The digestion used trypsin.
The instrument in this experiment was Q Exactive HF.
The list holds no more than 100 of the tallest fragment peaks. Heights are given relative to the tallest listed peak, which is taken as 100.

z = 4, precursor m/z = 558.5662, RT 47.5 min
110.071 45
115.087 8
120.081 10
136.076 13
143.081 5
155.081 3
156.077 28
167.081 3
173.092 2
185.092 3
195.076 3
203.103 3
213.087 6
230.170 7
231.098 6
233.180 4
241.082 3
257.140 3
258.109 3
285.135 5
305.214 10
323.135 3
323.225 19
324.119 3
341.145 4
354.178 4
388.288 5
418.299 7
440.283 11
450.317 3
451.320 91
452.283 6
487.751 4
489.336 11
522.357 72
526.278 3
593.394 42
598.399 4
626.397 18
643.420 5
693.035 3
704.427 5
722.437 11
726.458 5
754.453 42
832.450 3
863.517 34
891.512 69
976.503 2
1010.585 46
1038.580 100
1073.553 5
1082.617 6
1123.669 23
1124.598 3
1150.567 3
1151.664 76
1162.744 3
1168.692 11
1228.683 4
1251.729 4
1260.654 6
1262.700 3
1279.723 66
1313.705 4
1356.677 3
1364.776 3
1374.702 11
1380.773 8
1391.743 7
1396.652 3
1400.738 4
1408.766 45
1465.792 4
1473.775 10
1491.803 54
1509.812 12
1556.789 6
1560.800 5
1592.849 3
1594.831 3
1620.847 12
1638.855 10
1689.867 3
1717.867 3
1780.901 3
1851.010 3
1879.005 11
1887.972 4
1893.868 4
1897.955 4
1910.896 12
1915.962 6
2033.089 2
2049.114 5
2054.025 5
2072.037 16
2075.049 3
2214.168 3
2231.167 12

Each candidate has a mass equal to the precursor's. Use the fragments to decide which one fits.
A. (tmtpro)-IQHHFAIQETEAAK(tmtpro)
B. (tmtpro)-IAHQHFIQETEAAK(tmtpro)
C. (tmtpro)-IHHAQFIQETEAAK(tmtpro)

The answer is B.

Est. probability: 0.99
Matched peaks: 110.071: Imm-H, 115.087: internal AA-CO, 120.081: Imm-F, 143.081: internal AA, 203.103: internal ET-CO, 213.087: internal ET-H2O, 231.098: internal ET, 257.140: internal HF-CO, 258.109: internal QE, 285.135: internal HF, 305.214: intact tag, 418.299: b1, 451.320: y1, 489.336: b2, 522.357: y2, 526.278: internal QHFI, 593.394: y3, 598.399: a3, 626.397: b3, 704.427: y4-H2O, 722.437: y4, 726.458: a4, 754.453: b4, 863.517: a5, 891.512: b5, 1010.585: a6, 1038.580: b6, 1123.669: a7, 1151.664: b7, 1251.729: a8, 1262.700: b8-NH3, 1279.723: b8, 1380.773: a9, 1391.743: b9-NH3, 1408.766: b9, 1491.803: b10-H2O, 1509.812: b10, 1620.847: b11-H2O, 1638.855: b11